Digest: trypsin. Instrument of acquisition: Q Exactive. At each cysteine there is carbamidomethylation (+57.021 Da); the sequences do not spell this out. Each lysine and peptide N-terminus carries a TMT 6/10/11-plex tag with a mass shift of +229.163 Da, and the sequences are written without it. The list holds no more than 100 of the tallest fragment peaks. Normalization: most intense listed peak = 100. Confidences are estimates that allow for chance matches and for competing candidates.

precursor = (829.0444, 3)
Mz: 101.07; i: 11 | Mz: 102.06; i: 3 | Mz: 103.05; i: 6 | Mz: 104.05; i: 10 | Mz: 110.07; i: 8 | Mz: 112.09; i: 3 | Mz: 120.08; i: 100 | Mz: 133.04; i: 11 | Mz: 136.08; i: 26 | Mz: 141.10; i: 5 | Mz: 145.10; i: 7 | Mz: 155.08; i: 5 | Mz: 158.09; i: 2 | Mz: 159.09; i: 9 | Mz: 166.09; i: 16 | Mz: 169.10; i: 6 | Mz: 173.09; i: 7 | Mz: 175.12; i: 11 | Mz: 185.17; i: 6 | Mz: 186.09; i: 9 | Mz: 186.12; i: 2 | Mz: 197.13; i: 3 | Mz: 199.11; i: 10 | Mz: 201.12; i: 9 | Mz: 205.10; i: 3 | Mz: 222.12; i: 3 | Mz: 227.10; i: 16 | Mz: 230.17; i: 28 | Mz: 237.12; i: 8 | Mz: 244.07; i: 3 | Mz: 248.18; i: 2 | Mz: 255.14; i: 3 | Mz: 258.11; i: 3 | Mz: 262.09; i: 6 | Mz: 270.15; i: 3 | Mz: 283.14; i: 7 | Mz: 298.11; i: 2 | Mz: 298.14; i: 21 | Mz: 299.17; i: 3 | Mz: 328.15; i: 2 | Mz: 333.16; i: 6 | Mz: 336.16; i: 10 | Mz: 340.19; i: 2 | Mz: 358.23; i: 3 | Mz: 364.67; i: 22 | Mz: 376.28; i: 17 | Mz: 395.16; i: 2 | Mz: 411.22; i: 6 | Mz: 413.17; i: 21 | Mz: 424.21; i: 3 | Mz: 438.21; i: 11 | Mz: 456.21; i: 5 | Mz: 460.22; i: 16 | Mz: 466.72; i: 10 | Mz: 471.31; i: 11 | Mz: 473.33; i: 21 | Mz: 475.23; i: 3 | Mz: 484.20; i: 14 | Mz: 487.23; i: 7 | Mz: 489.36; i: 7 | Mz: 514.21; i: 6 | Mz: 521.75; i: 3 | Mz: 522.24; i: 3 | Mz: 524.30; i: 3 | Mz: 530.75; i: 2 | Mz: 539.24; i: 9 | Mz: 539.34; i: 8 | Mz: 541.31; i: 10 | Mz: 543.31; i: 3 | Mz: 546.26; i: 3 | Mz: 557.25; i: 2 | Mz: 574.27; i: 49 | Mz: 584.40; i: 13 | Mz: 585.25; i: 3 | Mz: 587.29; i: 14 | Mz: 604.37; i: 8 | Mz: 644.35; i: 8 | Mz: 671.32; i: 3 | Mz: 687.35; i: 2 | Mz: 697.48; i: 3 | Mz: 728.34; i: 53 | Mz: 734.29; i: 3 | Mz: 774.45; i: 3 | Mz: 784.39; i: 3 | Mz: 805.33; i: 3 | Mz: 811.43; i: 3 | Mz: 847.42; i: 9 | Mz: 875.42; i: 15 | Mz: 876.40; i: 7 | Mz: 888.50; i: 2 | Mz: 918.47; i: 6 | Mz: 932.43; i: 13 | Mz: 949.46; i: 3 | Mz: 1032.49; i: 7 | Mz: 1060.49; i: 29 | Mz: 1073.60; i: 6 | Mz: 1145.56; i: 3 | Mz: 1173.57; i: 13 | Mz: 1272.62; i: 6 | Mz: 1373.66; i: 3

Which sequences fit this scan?
DDNPGFGQLVTPEADAMCTAF
Estimated probability: 0.99

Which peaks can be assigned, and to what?
m/z 101.07: Imm-Q
m/z 102.06: Imm-E
m/z 104.05: Imm-M
m/z 120.08: Imm-F
m/z 133.04: Imm-C(cam)
m/z 166.09: y(1)
m/z 230.17: whole tag
m/z 237.12: y(2)
m/z 258.11: int(ADA)
m/z 298.14: int(PEA)
m/z 299.17: int(GQL)
m/z 328.15: int(TPE)
m/z 333.16: int(FGQ)
m/z 413.17: int(PEAD)
m/z 460.22: b(2)
m/z 484.20: int(PEADA)
m/z 487.23: int(PGFGQ)
m/z 557.25: b(3)-NH3
m/z 574.27: b(3)
m/z 671.32: b(4)
m/z 728.34: b(5)
m/z 847.42: a(6)
m/z 875.42: b(6)
m/z 932.43: b(7)
m/z 1060.49: b(8)
m/z 1173.57: b(9)

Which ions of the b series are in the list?
b2, b3, b4, b5, b6, b7, b8 and b9.

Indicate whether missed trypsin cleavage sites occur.
No site was missed.

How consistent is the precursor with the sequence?
From the calculated m/z, 829.0453, an error of -1.1 ppm follows.

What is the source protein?
Albumin (ALB, P49064), residues 131 to 151.